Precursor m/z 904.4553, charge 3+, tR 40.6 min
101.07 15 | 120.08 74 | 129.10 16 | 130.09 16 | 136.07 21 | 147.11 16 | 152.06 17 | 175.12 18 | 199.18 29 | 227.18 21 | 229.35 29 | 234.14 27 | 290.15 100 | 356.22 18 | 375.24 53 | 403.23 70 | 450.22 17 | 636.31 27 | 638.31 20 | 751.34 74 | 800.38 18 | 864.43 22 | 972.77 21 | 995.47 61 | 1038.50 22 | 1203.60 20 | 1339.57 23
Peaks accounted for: y1+ +K at 147.11, y2+ +S at 234.14, y4+ +TN[Deamidated] at 450.22, y6+ +SV at 636.31, y7+ +D at 751.34, y8+ +L at 864.43, y9+ +M at 995.47, b3+ +FAA at 290.15, b4+ +I at 403.23, y1-H2O+ at 129.10, y1-NH3+ at 130.09, a4+ at 375.24, F immonium at 120.08
Likeliest peptide: FAAIPTTVGAGSEVSSAAVMLDSVTN[Deamidated]SK, probability 90%
Mods: deamidation on N26; Chemical formula: C116H191N29O43S; Calculated mass: 2710.3371 Da; Mass error: +2.6 ppm; Intensity explained: 66%; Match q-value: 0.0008; Protein: Iron-containing alcohol dehydrogenase family protein RfbM (VC_0250, Q9KVA0); Taxon: Vibrio cholerae; Observed mass: 2710.344 Da

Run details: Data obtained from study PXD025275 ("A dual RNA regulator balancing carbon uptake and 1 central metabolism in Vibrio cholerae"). The sample comes from Vibrio cholerae O1 biovar El Tor str. N16961. Cleaved with trypsin. These are HCD spectra acquired on Q Exactive Plus.